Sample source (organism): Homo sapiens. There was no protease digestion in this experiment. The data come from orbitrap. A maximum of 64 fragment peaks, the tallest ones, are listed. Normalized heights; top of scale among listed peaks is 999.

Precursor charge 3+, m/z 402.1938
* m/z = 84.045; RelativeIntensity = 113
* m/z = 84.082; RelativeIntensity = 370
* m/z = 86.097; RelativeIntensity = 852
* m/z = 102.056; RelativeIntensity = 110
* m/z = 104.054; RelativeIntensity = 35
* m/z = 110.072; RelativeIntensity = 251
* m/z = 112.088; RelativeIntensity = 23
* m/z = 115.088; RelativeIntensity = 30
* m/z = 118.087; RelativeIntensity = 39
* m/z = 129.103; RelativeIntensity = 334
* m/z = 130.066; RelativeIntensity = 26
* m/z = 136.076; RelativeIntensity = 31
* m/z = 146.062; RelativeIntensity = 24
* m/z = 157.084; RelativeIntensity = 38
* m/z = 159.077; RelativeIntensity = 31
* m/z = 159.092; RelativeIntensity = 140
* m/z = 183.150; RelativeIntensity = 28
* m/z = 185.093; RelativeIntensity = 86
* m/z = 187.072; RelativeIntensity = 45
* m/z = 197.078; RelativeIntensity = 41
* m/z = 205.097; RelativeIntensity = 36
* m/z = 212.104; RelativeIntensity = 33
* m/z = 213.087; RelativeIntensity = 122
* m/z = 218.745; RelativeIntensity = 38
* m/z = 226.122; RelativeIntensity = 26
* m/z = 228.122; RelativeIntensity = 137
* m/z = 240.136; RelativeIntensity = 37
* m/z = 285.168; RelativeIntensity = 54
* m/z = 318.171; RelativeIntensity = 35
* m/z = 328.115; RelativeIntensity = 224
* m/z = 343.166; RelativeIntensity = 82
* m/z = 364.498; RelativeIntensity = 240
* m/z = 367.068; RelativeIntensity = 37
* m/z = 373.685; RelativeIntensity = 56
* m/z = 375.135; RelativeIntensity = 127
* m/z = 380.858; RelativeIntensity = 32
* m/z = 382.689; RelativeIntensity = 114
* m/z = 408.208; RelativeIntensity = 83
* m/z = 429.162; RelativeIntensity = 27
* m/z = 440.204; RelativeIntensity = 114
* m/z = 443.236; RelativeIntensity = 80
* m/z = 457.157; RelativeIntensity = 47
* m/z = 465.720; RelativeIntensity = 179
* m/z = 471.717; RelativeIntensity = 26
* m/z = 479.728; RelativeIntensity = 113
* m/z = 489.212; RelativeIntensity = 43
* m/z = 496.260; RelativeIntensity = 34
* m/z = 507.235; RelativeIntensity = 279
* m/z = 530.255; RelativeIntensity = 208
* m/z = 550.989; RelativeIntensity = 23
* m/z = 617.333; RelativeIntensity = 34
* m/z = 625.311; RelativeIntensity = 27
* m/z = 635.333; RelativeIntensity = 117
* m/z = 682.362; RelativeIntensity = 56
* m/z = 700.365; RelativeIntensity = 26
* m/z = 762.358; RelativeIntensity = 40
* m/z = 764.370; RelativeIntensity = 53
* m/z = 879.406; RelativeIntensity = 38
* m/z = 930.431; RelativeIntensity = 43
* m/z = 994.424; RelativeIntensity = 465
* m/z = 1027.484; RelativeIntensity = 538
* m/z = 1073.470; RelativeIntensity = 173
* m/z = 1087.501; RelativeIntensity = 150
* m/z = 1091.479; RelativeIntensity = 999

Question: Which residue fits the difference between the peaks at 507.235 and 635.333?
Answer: Subtraction gives 128.098, which matches the residue mass of lysine (K) (128.095).

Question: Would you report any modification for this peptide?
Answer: Yes. Modification(s): oxidation on M10.

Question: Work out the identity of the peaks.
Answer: 507.235: y4, 635.333: y5 +K, 318.171: y5++, 764.370: y6 +E, 382.689: y6++, 879.406: y7 +D, 440.204: y7++, 994.424: y8 +D, 1091.479: y9 +P, 364.498: y9+++, 443.236: y4-CH4SO, 373.685: y6-H2O++, 408.208: y7-CH4SO++, 930.431: y8-CH4SO, 489.212: y8-NH3++, 1027.484: y9-CH4SO, 1073.470: y9-H2O, 183.150: a2, 380.858: precursor-CH4SO+++, 185.093: internal-PD-CO, 213.087: internal-PD, 285.168: internal-RQ, 328.115: internal-PDD, 457.157: internal-PDDE, 84.045: immonium E-H2O, 84.082: immonium K-NH3, 86.097: immonium L/I, 102.056: immonium E, 104.054: immonium M, 112.088: immonium R-NH3

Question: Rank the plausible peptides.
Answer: LPDDEKGRQM[Oxidation]
Reliability: firm